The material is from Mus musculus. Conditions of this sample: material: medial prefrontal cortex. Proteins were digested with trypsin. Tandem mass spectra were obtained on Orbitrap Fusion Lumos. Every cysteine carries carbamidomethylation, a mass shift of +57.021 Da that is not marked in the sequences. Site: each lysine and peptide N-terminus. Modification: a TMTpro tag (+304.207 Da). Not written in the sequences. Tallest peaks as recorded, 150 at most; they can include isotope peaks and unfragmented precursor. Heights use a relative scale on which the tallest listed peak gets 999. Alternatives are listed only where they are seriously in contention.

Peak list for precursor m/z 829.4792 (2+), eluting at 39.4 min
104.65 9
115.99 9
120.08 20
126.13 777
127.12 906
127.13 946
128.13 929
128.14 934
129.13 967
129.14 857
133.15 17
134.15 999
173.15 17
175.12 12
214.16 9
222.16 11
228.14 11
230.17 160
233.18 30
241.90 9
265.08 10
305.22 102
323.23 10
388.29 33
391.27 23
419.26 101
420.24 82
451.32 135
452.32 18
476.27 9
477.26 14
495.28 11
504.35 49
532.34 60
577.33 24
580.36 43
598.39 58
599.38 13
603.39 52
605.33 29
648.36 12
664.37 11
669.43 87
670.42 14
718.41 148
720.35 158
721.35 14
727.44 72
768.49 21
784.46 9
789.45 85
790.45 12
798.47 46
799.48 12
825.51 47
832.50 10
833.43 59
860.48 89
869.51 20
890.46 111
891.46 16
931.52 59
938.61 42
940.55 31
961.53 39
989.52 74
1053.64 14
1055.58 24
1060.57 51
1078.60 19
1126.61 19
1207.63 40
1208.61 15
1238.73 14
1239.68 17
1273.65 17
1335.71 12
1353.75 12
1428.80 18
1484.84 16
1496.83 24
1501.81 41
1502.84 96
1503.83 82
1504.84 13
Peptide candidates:
1. NLADAAAFEK: 0.99
Mods: only the fixed ones; Intensity explained: 84%; Backbone bonds with an ion: 9 of 9; Taxon: Mus musculus; Neutral mass: 1656.944 Da; Order not shown by the fragments: none
Labelled peaks:
| m/z | ion |
|---|---|
| 120.08 | Imm-F |
| 126.13 | reporter ion |
| 127.12 | reporter ion |
| 127.13 | reporter ion |
| 128.13 | reporter ion |
| 128.14 | reporter ion |
| 129.13 | reporter ion |
| 129.14 | reporter ion |
| 133.15 | reporter ion |
| 134.15 | reporter ion |
| 305.22 | cleaved tag |
| 391.27 | a1 |
| 419.26 | b1 |
| 451.32 | y1 |
| 452.32 | y1 isotope |
| 504.35 | a2 |
| 532.34 | b2 |
| 580.36 | y2 |
| 603.39 | b3 |
| 718.41 | b4 |
| 727.44 | y3 |
| 789.45 | b5 |
| 790.45 | b5 isotope |
| 798.47 | y4 |
| 860.48 | b6 |
| 869.51 | y5 |
| 931.52 | b7 |
| 940.55 | y6 |
| 1055.58 | y7 |
| 1060.57 | b8-H2O |
| 1078.60 | b8 |
| 1126.61 | y8 |
| 1207.63 | b9 |
| 1239.68 | y9 |